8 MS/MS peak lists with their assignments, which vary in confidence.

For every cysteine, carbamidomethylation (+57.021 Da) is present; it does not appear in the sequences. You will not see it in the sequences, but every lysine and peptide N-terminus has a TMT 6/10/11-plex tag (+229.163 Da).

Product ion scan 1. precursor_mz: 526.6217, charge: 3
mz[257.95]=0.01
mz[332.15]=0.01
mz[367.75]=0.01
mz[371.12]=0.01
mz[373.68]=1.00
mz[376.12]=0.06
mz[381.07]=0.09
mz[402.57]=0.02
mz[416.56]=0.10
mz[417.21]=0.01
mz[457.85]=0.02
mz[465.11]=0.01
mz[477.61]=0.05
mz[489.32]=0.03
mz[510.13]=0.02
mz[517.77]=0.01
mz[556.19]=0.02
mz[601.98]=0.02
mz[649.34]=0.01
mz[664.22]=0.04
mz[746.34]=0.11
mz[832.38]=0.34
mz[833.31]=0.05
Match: S[+79.9663]LPGPAPCLK [99%]
Peak assignments: 373.68 [y(4)++]; 376.12 [y(1)]; 381.07 [b(5)++]; 416.56 [b(6)++ or b(7)-H3PO4++]; 489.32 [y(2)]; 664.22 [b(4)]; 746.34 [y(4)]; 832.38 [b(6)]; 833.31 [b(6) iso1]

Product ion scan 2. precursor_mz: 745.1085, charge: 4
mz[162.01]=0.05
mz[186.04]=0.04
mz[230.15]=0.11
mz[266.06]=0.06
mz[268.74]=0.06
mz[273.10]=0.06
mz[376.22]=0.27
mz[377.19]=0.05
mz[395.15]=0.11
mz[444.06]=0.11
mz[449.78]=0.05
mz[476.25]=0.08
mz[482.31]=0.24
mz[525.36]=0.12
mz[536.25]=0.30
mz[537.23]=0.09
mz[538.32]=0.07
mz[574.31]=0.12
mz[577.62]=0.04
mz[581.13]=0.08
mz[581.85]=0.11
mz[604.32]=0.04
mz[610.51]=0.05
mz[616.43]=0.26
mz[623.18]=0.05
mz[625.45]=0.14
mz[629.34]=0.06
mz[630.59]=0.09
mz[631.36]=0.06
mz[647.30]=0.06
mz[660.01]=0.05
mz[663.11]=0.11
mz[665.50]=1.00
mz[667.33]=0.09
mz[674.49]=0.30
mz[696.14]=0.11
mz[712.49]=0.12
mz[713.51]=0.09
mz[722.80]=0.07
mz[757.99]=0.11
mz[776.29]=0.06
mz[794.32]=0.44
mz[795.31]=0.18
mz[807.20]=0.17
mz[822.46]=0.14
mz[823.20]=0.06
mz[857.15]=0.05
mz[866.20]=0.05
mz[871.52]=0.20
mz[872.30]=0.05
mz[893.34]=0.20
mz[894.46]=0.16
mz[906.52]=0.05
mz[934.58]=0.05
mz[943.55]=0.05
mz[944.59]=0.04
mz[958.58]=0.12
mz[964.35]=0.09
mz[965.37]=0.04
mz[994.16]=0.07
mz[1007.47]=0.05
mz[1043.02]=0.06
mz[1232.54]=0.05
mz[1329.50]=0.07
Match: REQS[+79.9663]HAEISPPAESGQAVEECK [98%]
Peak assignments: 268.74 [y(2)++]; 376.22 [y(1)]; 377.19 [y(1) iso1]; 525.36 [b(7)-H3PO4++]; 536.25 [y(2)]; 537.23 [y(2) iso1]; 574.31 [b(7)++]; 581.85 [b(8)-H3PO4++]; 625.45 [b(9)-H3PO4++]; 647.30 [y(3)-H2O]; 663.11 [b(17)-H3PO4+++]; 665.50 [y(3) or b(9)-H2O++]; 757.99 [b(12)-H3PO4++]; 776.29 [y(4)-H2O]; 794.32 [y(4)]; 795.31 [y(4) iso1]; 822.46 [b(13)-H3PO4++]; 866.20 [b(14)-H3PO4++]; 871.52 [b(13)++]; 893.34 [y(5)]; 934.58 [b(15)-H2O++]; 943.55 [b(15)++]; 958.58 [b(16)-H3PO4++]; 964.35 [y(6)]; 965.37 [y(6) iso1]; 994.16 [b(17)-H3PO4++]; 1043.02 [b(17)++]; 1329.50 [b(9)-H2O]

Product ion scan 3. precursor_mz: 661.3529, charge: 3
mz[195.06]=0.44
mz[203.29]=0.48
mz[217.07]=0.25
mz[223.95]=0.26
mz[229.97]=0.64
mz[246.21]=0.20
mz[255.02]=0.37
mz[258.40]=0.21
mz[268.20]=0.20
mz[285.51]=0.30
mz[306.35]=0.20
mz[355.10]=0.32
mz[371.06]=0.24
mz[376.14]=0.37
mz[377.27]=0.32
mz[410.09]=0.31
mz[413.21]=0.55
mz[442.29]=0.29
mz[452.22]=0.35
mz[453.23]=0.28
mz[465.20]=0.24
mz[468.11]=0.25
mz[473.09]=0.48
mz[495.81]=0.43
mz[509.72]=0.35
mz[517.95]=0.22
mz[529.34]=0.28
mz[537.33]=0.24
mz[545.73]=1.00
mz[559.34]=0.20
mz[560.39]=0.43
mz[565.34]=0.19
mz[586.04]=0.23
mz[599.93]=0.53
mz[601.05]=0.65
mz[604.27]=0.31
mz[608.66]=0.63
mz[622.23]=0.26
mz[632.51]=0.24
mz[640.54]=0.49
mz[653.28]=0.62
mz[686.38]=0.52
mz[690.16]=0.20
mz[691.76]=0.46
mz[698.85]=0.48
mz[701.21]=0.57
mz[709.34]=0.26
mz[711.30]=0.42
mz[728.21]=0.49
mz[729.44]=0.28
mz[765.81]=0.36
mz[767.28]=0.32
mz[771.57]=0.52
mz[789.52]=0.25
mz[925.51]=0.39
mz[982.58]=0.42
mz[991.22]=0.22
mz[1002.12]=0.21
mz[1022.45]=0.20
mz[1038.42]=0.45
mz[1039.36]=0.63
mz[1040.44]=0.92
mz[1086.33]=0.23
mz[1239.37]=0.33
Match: LS[+79.9663]PISHGNTIALFFR [65%]; else LSPIS[+79.9663]HGNTIALFFR [30%]
Peak assignments (best match): 452.22 [b(7)-H3PO4++ or y(3)-NH3]; 473.09 [b(6)++]; 565.34 [y(4)-NH3]; 608.66 [b(9)++]; 653.28 [y(5)]; 701.21 [b(11)++]; 709.34 [b(5)-H3PO4]; 771.57 [y(14)-H3PO4++]; 789.52 [b(5)-H2O]; 1038.42 [y(9)]

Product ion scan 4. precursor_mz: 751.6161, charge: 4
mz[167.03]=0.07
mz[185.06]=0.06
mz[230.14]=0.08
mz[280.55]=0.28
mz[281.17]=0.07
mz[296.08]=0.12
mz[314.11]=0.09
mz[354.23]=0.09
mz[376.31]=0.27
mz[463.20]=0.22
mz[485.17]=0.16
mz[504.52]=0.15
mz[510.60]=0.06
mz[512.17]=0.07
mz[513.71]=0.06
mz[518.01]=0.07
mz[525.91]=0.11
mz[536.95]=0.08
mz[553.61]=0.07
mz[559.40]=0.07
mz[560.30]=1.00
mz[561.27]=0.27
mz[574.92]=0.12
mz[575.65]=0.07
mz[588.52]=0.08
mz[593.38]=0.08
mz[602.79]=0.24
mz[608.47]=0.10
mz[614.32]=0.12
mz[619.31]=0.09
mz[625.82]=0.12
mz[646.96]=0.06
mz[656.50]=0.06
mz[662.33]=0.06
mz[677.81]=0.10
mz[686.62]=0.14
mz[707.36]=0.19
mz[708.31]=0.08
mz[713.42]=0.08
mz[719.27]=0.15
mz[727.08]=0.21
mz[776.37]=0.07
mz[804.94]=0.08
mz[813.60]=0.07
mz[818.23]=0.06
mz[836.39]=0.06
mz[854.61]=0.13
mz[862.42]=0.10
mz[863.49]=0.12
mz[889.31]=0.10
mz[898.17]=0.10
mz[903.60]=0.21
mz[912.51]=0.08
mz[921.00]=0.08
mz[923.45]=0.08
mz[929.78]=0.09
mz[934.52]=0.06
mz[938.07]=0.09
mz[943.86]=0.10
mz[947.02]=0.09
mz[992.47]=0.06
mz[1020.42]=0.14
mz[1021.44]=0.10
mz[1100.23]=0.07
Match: RGSAVATS[+79.9663]HFEVGNTCPSEFPSK [35%]; else RGS[+79.9663]AVATSHFEVGNTCPSEFPSK [35%]; else RGSAVAT[+79.9663]SHFEVGNTCPSEFPSK [25%]
Peak assignments (best match): 354.23 [y(4)++]; 376.31 [y(1)]; 463.20 [y(2)]; 485.17 [b(11)+++ or b(12)-H3PO4+++]; 560.30 [y(3)]; 561.27 [y(3) iso1]; 574.92 [b(14)+++]; 677.81 [b(11)-H3PO4++]; 707.36 [y(4)]; 708.31 [y(4) iso1]; 804.94 [b(13)++]; 836.39 [y(5)]; 863.49 [b(15)-H3PO4++]; 903.60 [b(15)-H2O++]; 912.51 [b(15)++]; 923.45 [y(6)]; 943.86 [b(16)-H3PO4++]; 1020.42 [y(7)]; 1100.23 [b(19)-H3PO4++]

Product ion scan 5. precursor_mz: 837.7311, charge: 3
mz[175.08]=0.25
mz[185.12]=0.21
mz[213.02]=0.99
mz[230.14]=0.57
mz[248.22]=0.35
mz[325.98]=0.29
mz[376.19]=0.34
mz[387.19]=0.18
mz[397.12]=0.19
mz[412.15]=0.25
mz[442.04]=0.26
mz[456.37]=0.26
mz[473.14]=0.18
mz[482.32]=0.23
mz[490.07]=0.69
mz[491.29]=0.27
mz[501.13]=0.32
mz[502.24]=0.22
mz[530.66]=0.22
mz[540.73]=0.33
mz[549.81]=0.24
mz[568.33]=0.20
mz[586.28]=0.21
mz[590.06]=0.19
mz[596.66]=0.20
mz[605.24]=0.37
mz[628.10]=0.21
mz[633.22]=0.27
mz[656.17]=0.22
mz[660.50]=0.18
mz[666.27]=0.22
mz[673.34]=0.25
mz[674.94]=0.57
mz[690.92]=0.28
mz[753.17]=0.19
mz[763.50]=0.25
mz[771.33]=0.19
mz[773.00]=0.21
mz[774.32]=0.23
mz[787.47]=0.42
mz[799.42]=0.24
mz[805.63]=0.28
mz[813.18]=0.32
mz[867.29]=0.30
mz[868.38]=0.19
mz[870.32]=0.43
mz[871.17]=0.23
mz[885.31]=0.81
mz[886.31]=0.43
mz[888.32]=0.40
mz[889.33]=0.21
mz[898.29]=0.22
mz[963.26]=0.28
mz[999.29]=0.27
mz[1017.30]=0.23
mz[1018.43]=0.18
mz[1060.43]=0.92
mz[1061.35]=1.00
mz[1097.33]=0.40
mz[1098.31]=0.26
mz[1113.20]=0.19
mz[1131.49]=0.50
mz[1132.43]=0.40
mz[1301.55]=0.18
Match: S[+79.9663]ISSSNPDLAVAPGSVDDEVSR [75%]; else SIS[+79.9663]SSNPDLAVAPGSVDDEVSR [20%]
Peak assignments (best match): 175.08 [y(1)]; 397.12 [b(1)]; 412.15 [b(2)-H3PO4]; 473.14 [y(4)-NH3]; 482.32 [y(9)++ or a(2)]; 490.07 [y(4)]; 530.66 [y(10)++]; 586.28 [b(4)-H3PO4]; 605.24 [y(5)]; 666.27 [b(4)-H2O]; 673.34 [b(5)-H3PO4]; 690.92 [b(11)++]; 753.17 [b(5)-H2O]; 771.33 [b(5)]; 867.29 [b(6)-H2O]; 868.38 [b(6)-H2O iso1]; 885.31 [b(6)]; 886.31 [b(6) iso1]; 963.26 [y(9)]; 1060.43 [y(10)]; 1097.33 [b(8)]; 1098.31 [b(8) iso1]; 1131.49 [y(11)]; 1132.43 [y(11) iso1]; 1301.55 [y(13)]

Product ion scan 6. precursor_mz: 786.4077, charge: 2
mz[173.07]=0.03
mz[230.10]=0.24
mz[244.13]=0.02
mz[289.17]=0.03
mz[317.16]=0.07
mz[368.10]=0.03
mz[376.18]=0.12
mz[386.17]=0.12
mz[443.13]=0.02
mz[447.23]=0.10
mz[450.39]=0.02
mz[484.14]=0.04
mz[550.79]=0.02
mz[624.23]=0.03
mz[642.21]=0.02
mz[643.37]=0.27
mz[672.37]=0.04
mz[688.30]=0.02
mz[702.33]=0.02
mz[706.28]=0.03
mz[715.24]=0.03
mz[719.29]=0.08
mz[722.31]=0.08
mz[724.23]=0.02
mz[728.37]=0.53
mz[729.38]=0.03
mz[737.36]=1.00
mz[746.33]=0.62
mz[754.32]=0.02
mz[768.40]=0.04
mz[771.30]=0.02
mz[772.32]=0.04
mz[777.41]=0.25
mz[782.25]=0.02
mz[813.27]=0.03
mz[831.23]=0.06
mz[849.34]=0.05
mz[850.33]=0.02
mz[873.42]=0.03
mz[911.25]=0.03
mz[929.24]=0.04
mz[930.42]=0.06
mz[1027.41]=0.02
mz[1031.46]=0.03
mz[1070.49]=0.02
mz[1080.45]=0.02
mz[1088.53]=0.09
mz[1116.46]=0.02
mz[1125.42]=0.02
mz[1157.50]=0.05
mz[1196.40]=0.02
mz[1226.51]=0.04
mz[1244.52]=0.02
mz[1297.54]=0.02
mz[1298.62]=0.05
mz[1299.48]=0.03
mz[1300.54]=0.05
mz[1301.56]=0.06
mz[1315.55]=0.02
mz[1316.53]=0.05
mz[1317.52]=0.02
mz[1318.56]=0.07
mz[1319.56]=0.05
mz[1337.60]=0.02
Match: SS[+79.9663]GTGTEPVAK [98%]
Peak assignments: 289.17 [a(1)]; 317.16 [b(1)]; 376.18 [y(1)]; 386.17 [b(2)-H3PO4]; 443.13 [b(3)-H3PO4]; 447.23 [y(2)]; 484.14 [b(2)]; 624.23 [b(4)-H2O]; 642.21 [b(4)]; 643.37 [y(4)]; 702.33 [b(6)-H3PO4]; 737.36 [precursor-H3PO4++]; 754.32 [y(5)-H2O]; 777.41 [precursor-H2O++]; 782.25 [b(6)-H2O]; 831.23 [b(7)-H3PO4]; 873.42 [y(6)]; 911.25 [b(7)-H2O]; 929.24 [b(7)]; 930.42 [y(7)]; 1027.41 [b(9)-H3PO4]; 1031.46 [y(8)]; 1070.49 [y(9)-H2O]; 1088.53 [y(9)]; 1125.42 [b(9)]; 1157.50 [y(10)-H3PO4]; 1196.40 [b(10)]

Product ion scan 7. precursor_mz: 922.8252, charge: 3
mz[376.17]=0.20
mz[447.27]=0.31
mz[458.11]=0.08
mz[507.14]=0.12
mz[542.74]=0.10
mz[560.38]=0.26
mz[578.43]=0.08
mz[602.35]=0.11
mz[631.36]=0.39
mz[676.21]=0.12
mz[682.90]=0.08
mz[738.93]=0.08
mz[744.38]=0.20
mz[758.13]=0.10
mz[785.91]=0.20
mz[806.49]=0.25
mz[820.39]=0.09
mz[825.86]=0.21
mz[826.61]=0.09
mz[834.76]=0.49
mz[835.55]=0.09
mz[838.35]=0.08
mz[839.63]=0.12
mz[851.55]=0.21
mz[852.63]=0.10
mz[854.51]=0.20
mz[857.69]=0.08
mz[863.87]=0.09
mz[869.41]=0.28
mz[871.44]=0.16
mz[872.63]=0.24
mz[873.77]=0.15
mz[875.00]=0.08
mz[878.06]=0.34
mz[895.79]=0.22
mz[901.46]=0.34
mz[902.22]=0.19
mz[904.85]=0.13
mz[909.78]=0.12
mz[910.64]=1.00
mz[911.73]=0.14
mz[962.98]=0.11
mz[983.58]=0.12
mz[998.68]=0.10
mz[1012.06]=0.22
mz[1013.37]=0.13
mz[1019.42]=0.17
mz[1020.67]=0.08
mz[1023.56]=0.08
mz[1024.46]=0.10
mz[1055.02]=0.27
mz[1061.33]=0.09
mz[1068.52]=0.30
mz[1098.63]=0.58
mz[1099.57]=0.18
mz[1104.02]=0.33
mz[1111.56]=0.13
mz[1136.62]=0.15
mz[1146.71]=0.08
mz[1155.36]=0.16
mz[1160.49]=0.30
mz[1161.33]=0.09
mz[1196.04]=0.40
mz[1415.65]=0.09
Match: RFST[+79.9663]PDAAPVSTEPAWLALAK [60%]; else RFS[+79.9663]TPDAAPVSTEPAWLALAK [35%]
Peak assignments (best match): 376.17 [y(1)]; 447.27 [y(2)]; 458.11 [b(6)-H3PO4++]; 507.14 [b(6)++]; 542.74 [b(7)++]; 560.38 [y(3)]; 578.43 [b(8)++]; 602.35 [b(3)-H2O]; 631.36 [y(4)]; 676.21 [b(10)++]; 744.38 [y(5)]; 758.13 [y(12)++]; 785.91 [b(13)-H3PO4++]; 806.49 [y(13)++]; 825.86 [b(13)-H2O++]; 834.76 [b(13)++]; 962.98 [b(16)-H3PO4++]; 983.58 [y(17)++ or y(7)-H2O]; 1012.06 [b(16)++]; 1013.37 [b(6)]; 1019.42 [b(17)-H3PO4++]; 1055.02 [b(18)-H3PO4++]; 1068.52 [b(17)++]; 1098.63 [y(8)]; 1099.57 [y(8) iso1]; 1104.02 [b(18)++]; 1111.56 [b(19)-H3PO4++]; 1155.36 [b(8)]; 1160.49 [b(19)++]; 1196.04 [b(20)++]; 1415.65 [y(11)]

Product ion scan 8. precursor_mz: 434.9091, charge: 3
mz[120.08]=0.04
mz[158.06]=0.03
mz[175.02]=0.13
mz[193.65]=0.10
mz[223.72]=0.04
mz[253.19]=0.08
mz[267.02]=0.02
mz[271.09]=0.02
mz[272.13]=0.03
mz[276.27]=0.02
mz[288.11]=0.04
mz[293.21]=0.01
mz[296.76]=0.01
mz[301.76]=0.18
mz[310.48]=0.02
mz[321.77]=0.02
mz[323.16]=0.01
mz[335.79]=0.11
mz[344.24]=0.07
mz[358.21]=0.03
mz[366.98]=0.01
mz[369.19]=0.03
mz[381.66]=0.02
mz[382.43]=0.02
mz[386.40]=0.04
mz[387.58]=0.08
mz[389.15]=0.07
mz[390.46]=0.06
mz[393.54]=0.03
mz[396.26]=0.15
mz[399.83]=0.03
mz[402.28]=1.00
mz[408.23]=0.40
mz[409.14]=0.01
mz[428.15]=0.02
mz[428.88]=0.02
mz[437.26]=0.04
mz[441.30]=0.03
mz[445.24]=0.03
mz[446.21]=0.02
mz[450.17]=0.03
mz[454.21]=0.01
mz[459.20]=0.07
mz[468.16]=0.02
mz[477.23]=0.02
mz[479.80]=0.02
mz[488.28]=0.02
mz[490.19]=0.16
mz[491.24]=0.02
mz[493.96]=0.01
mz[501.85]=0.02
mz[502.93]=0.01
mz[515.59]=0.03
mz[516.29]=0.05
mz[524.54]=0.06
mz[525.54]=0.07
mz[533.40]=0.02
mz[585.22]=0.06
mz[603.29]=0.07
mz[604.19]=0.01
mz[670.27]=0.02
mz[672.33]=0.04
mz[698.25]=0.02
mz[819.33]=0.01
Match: RFS[+79.9663]LTTLR [85%]; else RFSLT[+79.9663]TLR [15%]
Peak assignments (best match): 120.08 [immonium F]; 175.02 [y(1)]; 193.65 [b(1)++]; 271.09 [y(2)-NH3]; 288.11 [y(2)]; 301.76 [b(3)-H3PO4++]; 389.15 [y(3)]; 402.28 [precursor-H3PO4+++]; 490.19 [y(4)]; 491.24 [y(4) iso1]; 533.40 [b(2)]; 603.29 [y(5)]; 604.19 [y(5) iso1]

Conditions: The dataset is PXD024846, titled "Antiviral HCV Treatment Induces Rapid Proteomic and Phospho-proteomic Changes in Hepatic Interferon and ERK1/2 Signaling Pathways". The sample is from Homo sapiens. Instrument used: Orbitrap Fusion. The fragment scans are low resolution (about ±0.5 m/z).